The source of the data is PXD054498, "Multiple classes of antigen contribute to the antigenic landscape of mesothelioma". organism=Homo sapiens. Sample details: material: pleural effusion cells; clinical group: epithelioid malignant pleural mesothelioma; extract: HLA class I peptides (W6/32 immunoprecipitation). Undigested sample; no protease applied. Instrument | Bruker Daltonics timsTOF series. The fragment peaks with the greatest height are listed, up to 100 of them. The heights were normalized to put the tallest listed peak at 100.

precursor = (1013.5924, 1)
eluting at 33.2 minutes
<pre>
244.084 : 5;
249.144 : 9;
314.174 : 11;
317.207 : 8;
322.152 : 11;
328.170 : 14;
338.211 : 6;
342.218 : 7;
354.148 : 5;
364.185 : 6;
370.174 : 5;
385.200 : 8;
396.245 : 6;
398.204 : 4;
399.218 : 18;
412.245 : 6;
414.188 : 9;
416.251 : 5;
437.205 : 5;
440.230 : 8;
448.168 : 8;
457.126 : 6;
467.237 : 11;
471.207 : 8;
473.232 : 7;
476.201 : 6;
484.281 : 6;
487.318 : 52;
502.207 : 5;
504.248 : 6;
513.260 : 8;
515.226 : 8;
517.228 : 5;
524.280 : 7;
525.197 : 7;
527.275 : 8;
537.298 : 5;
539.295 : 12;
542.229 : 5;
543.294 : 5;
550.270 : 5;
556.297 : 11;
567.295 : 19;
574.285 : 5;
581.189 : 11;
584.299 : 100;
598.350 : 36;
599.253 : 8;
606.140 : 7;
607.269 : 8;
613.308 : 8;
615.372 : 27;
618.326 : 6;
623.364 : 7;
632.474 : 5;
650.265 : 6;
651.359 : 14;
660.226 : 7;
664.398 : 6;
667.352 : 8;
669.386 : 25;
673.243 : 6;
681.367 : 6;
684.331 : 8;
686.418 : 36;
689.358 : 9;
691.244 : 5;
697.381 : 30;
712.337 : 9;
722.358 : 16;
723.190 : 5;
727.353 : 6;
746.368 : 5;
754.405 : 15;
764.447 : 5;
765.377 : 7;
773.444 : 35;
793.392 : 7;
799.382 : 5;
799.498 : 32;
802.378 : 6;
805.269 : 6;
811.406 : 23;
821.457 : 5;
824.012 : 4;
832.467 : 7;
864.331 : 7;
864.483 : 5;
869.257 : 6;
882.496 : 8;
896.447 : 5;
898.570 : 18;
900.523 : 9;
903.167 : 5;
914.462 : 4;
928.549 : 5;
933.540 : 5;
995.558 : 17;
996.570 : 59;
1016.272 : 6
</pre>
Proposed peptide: DVIAQGIGKL
Reliability: near certain, 99%
Lower-ranked matches: none in contention
Formula: C45H80N12O14
Monoisotopic mass: 1012.5917 Da
Intensity explained: 45%
Cleavages seen: 9 of 9
Protein: Large ribosomal subunit protein P2 (RPLP2, P05387)
Residues: 53-62
Protein's organism: Homo sapiens
Precursor neutral mass: 1012.585 Da
Fragment matches:
317.207 → y3
399.218 → b4
412.245 → internal VIAQ
487.318 → y5
527.275 → b5
556.297 → a6
584.299 → b6
598.350 → y6-NH3
615.372 → y6
669.386 → y7-NH3
686.418 → y7
697.381 → b7
754.405 → b8
799.498 → y8
864.483 → b9-H2O
882.496 → b9
898.570 → y9
995.558 → precursor-H2O
996.570 → precursor-NH3